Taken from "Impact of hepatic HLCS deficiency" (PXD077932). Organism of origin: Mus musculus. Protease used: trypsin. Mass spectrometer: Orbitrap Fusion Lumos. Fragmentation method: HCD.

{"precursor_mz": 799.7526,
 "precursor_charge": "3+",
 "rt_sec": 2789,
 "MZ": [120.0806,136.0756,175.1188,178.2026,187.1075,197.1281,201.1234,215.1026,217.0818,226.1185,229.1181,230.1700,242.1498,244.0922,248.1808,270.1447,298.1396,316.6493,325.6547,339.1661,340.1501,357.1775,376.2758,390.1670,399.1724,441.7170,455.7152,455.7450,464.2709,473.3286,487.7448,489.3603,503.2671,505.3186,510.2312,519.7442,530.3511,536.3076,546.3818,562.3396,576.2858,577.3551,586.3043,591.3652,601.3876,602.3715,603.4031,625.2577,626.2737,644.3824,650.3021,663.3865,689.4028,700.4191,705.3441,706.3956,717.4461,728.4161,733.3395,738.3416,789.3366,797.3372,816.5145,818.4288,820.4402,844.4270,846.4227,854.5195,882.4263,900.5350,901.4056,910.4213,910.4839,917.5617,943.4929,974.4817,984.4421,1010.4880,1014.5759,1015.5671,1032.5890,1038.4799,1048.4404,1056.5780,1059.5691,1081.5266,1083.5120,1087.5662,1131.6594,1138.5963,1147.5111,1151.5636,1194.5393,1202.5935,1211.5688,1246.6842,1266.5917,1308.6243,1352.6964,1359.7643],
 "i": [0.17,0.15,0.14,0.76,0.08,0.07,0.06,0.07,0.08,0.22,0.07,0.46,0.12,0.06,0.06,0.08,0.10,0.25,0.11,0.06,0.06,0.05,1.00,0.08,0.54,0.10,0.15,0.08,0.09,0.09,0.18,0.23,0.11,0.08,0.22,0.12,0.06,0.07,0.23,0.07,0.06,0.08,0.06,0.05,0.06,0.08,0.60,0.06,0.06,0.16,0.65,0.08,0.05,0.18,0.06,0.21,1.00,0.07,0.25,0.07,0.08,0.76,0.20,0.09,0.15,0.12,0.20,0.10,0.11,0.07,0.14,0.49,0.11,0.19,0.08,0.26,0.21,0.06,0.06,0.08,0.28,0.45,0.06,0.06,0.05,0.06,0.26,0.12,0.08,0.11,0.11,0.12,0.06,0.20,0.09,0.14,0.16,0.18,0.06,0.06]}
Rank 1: [+229.1629]-EGSM[+15.9949]M[+15.9949]LQIDVDTVNGGLK[+229.1629]
Estimated confidence: 99%
Lower-ranked matches: none
Modified residues: a TMT 6/10/11-plex tag on the N-terminus, oxidation on M4, oxidation on M5 and a TMT 6/10/11-plex tag on K18
Theoretical neutral mass: 2396.2333 Da
Mass error: +1.1 ppm
Matched intensity: 56%
Cleavages seen: 15 of 17
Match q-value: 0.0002
Protein match: Methanethiol oxidase (Selenbp1, P17563)
Position in protein: 420-437
Order not shown by the fragments: E1-S3
Labelled peaks: DV-CO internal at 187.1075; TV internal at 201.1234; DV internal at 215.1026; DT internal at 217.0818; ID internal at 229.1181; whole tag at 230.1700; LQ internal at 242.1498; QID internal at 357.1775; y1 at 376.2758; y2 at 489.3603; b3 at 503.2671; y3 at 546.3818; b4-CH4SO at 586.3043; y4 at 603.4031; b4 at 650.3021; y5-NH3 at 700.4191; y5 at 717.4461; b5-CH4SO at 733.3395; b5 at 797.3372; y6 at 816.5145; b6-CH4SO at 846.4227; a6 at 882.4263; y7-NH3 at 900.5350; b6 at 910.4213; y7 at 917.5617; b7-CH4SO at 974.4817; a7 at 1010.4880; y8-H2O at 1014.5759; y8-NH3 at 1015.5671; y8 at 1032.5890; b7 at 1038.4799; b8-CH4SO at 1087.5662; y9 at 1131.6594; b8 at 1151.5636; b9-CH4SO at 1202.5935; y10 at 1246.6842; b9 at 1266.5917; y11 at 1359.7643
Likely also present: [+229.1629]-SFLENMEVEC[+57.0215]HYQC[+57.0215]YR (3+), giving y1 at 175.1188; b2 at 464.2709; b3 at 577.3551; y4 at 626.2737; b4 at 706.3956; y5 at 789.3366; b5 at 820.4402